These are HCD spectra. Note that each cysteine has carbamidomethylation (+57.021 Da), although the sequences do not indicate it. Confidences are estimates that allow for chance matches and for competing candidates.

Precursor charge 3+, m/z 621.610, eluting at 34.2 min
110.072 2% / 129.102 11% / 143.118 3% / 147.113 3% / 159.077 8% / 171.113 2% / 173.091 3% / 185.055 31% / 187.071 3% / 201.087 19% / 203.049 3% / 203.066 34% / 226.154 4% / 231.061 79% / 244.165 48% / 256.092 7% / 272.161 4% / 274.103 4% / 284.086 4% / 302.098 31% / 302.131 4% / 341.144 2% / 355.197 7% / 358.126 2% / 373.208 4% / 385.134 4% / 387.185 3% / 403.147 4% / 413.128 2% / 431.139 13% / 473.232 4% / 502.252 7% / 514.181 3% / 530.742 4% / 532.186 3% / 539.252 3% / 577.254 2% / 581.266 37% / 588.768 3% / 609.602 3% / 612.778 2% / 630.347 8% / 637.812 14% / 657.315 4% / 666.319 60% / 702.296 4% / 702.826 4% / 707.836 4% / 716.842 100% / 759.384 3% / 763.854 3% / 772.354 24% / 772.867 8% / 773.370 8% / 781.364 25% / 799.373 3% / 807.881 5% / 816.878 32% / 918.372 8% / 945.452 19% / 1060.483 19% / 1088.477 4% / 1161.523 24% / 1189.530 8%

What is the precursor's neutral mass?
Applying (m/z − 1.00728) × 3 yields 1861.808 Da.

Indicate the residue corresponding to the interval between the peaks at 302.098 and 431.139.
A gap of 129.041 fits glutamate (E), residue mass 129.043.

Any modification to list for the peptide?
No.

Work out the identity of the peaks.
129.102,y1-H2O+
143.118,int. GL-CO
147.113,y1+
159.077,int. TG
171.113,int. GL
173.091,int. AE-CO
187.071,int. DA
201.087,int. AE
203.066,a2+
226.154,y2-H2O+
231.061,b2+
244.165,y2+
272.161,int. TGL
274.103,a3+
284.086,b3-H2O+
302.098,b3+
355.197,y3-H2O+
373.208,y3+
387.185,int. EEK
403.147,a4+
413.128,b4-H2O+
431.139,b4+
473.232,y8++
502.252,y4+
514.181,b5-H2O+
530.742,y9++
532.186,b5+
581.266,y10++
630.347,y5+
637.812,y11++
657.315,y12-H2O++
666.319,y12++
702.296,b7+
707.836,y13-H2O++
716.842,y13++
759.384,y6+
772.354,y14-H2O++
781.364,y14++
807.881,y15-H2O++
816.878,y15++
918.372,b9+
945.452,y8+
1060.483,y9+
1161.523,y10+

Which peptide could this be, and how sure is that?
DDAETGLTDGEEKEEPK
P(correct): 99%

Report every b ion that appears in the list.
b2, b3, b4, b5, b7 and b9.

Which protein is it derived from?
Synaptotagmin-1 (SYT1, P21579), residues 122 to 138.

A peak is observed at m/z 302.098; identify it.
m/z 302.098 is due to b3+, that is, the first 3 residues (DDA), charge 1+.

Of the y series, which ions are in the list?
y1, y2, y3, y4, y5, y6, y8, y9, y10, y11, y12, y13, y14 and y15.